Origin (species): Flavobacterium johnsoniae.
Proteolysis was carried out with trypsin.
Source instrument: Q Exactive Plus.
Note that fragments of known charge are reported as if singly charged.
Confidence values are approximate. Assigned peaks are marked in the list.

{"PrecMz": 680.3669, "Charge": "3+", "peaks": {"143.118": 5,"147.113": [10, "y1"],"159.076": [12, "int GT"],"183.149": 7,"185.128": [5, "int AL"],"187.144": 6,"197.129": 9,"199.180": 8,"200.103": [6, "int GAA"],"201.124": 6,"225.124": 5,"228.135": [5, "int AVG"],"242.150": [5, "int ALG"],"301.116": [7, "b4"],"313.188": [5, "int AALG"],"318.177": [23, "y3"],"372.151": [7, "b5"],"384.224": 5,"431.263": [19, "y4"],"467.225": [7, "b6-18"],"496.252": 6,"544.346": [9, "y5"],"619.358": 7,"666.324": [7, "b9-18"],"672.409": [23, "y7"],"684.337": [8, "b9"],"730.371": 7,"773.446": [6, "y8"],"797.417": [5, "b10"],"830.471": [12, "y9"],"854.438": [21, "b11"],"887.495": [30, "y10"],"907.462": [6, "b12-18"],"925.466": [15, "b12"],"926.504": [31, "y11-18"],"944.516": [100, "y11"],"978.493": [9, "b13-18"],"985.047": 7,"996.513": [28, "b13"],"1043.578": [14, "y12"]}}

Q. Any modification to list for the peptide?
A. Yes. Mods: deamidation on N3.

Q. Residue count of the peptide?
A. 25 residues in total.

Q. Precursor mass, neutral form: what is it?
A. Mass (neutral) 2038.079 Da, computed as (m/z − 1.00728) × 3.

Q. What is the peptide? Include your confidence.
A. GGN[+0.9840]AALGAAIGAAVGGGTGALIGNK (good)

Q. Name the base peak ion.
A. The peak at m/z 944.516 belongs to y11, i.e. the last 11 residues (GGGTGALIGNK), charge 1+.